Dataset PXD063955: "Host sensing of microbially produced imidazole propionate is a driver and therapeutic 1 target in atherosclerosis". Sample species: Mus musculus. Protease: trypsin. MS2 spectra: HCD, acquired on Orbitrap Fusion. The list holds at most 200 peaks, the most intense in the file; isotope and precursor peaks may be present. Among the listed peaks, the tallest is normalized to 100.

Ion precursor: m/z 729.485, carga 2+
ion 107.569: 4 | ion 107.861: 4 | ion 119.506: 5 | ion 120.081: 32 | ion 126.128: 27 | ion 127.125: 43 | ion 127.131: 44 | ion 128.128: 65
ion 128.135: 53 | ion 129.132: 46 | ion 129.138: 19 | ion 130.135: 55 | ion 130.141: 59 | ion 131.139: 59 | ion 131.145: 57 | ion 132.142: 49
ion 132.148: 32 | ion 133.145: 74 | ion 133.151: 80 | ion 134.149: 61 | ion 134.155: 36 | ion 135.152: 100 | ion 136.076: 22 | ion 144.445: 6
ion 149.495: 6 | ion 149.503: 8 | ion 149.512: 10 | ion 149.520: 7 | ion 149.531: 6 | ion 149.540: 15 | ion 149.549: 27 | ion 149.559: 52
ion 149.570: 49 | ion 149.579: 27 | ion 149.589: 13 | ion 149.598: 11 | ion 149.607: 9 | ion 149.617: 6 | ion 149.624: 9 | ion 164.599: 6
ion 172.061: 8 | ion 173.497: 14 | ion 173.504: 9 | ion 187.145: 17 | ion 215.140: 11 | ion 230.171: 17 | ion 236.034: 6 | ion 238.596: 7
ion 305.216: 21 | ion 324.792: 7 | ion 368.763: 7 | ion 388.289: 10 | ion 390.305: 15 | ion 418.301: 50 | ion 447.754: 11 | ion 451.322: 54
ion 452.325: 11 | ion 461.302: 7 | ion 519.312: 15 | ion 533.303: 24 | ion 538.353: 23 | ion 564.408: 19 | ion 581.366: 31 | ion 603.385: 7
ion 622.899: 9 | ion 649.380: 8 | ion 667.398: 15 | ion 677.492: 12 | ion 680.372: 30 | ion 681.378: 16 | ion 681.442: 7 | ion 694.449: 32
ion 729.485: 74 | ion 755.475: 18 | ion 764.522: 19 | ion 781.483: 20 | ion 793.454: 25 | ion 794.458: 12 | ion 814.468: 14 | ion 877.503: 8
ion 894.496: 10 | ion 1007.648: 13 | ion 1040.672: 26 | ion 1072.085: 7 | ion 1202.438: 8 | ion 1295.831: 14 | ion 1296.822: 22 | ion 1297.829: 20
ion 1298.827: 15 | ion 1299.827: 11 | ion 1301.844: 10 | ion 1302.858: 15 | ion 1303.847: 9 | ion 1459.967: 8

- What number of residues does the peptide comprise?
  Residues: 7.

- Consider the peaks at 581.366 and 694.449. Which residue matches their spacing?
  The spacing comes out at 113.083. That corresponds to leucine or isoleucine (L/I), residue mass 113.084.

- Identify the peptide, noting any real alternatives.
  #1 [+304.2071]-IYISLLK[+304.2071], confident, 99%

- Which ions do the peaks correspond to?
  tag reporter 126.13, tag reporter 127.13, tag reporter 127.13, tag reporter 128.13, tag reporter 128.14, tag reporter 129.13, tag reporter 129.14, tag reporter 130.14, tag reporter 130.14, tag reporter 131.14, tag reporter 131.15, tag reporter 132.14, tag reporter 132.15, tag reporter 133.15, tag reporter 133.15, tag reporter 134.15, tag reporter 134.16, tag reporter 135.15, Y immonium 136.08, cleaved tag 305.22, a1+ 390.31, b1+ 418.30, y1+ 451.32, y1+ isotope 452.33, y2+ 564.41, b2+ 581.37, y3+ 677.49, b3+ 694.45, precursor++ 729.49, y4+ 764.52, b4+ 781.48, b6+ 1007.65, y6+ 1040.67

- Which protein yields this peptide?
  Catenin delta-1 (Ctnnd1, P30999), residues 667 to 673; the same sequence is also encoded elsewhere (other genes: 1).

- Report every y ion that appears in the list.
  y1, y2, y3, y4 and y6.

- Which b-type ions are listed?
  b1, b2, b3, b4 and b6.

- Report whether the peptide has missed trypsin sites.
  Missed cleavages: none.